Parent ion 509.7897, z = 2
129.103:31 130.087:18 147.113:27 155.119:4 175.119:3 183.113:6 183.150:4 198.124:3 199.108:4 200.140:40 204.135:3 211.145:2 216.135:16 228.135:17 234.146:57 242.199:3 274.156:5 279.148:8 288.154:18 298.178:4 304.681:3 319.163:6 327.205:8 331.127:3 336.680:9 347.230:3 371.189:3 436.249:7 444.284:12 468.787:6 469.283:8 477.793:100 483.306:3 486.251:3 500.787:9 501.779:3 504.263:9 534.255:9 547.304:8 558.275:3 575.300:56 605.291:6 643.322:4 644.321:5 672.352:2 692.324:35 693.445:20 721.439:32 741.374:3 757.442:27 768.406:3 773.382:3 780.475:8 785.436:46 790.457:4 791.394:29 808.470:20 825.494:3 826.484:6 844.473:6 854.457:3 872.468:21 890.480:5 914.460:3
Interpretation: RLM[Oxidation]SAPLSK
Conf.: 99%
Also possible: -
PTMs: oxidation on M3
Molecular formula: C43H79N13O13S
Intensity explained: 66%
Bond coverage: 5 of 8
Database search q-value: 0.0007
Neutral mass: 1017.565 Da
Assignments: y_1-H2O at 129.103, y_1-NH3 at 130.087, y_1 at 147.113, y_2-H2O at 216.135, y_2 at 234.146, a_2 at 242.199, b_5-H2O++ at 279.148, b_5++ at 288.154, internal PLS at 298.178, b_6++ at 336.680, y_3 at 347.230, y_4 at 444.284, precursor-CH4SO++ at 477.793, b_4-H2O at 486.251, precursor-H2O++ at 500.787, b_4 at 504.263, a_5 at 547.304, b_5-NH3 at 558.275, b_5 at 575.300, b_6 at 672.352, b_7-CH4SO at 721.439, a_7 at 757.442, b_7-NH3 at 768.406, b_7 at 785.436, b_8-CH4SO at 808.470, a_8 at 844.473, b_8-H2O at 854.457, b_8 at 872.468

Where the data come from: Sample from Drosophila melanogaster. The sample: strain: Schneider 2 (S2) cells; material: cultured cells; medium: Sf-900II serum-free medium. The proteins underwent trypsin digestion.